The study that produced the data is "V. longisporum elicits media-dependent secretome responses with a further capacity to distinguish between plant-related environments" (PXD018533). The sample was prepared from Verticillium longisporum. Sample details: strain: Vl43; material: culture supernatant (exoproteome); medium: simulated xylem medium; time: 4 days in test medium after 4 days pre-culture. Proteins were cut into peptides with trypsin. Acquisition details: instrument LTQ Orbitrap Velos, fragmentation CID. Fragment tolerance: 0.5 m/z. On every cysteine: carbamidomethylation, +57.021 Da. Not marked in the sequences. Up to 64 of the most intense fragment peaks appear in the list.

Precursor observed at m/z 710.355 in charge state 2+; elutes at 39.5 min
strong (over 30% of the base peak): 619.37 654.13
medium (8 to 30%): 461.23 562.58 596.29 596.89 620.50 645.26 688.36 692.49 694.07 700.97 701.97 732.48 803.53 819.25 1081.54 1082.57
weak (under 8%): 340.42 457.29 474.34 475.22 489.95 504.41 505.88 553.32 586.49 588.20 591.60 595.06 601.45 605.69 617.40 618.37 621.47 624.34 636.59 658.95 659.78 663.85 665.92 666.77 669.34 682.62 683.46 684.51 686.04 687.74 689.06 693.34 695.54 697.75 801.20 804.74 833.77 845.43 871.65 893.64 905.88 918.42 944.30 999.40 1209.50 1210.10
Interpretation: LPQYDAIGSNWR
Assignment confidence: 99%
Molecular formula: C64H94N18O19; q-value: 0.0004; Residues the ladder does not order: N10-R12
What each peak is: y11^2 = 654.13, y5 = 619.37, y9 = 1081.54, y10-18^2 = 596.29, y5 isotope = 620.50, y7 = 803.53, y9 isotope = 1082.57, y4 = 562.58, y6 = 732.48, b6 = 688.36, y3 = 475.22, a4 = 474.34, y8 = 918.42, y10 = 1209.50, y3-18 = 457.29, b5 = 617.40